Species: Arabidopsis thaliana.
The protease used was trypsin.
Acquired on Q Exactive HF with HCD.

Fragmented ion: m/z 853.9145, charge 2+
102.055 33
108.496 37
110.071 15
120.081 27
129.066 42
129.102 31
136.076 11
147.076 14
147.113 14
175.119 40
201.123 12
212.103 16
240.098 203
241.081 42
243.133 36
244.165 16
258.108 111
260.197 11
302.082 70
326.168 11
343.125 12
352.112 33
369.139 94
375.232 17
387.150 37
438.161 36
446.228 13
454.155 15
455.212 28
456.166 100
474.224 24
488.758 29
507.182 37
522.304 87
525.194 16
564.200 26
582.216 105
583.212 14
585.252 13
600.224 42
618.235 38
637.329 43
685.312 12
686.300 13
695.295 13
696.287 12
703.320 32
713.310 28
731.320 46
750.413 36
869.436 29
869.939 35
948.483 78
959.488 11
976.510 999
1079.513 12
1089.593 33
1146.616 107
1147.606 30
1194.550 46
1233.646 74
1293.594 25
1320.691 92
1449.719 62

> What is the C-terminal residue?
Arginine, symbol R.

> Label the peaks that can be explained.
102.055 is a1+, 120.081 is immonium F, 175.119 is y1+, 201.123 is internal-SL, 240.098 is b2-H2O+, 241.081 is b2-NH3+, 243.133 is internal-EL, 258.108 is b2+, 369.139 is b3-H2O+, 375.232 is y3+, 387.150 is b3+, 455.212 is internal-PELD, 488.758 is y8++, 522.304 is y4+, 600.224 is b6-H2O+, 618.235 is b6+, 637.329 is y5+, 703.320 is a7+, 713.310 is b7-H2O+, 731.320 is b7+, 750.413 is y6+, 959.488 is y8-NH3+, 976.510 is y8+, 1089.593 is y9+, 1146.616 is y10+, 1233.646 is y11+, 1449.719 is y13+

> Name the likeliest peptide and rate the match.
EQESSGIPELDFSLR
Certainty: 0.99
Alternatives: none found

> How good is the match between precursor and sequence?
Theoretical m/z 853.9152; mass error -0.8 ppm.

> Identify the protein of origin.
Translocase of chloroplast 90, chloroplastic (TOC90, Q6S5G3), residues 154 to 168; number of other genes with the same peptide: 2.

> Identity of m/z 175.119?
That peak, m/z 175.119, is y1+: the last residue (R), charge 1+.

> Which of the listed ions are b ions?
b2, b3, b6 and b7.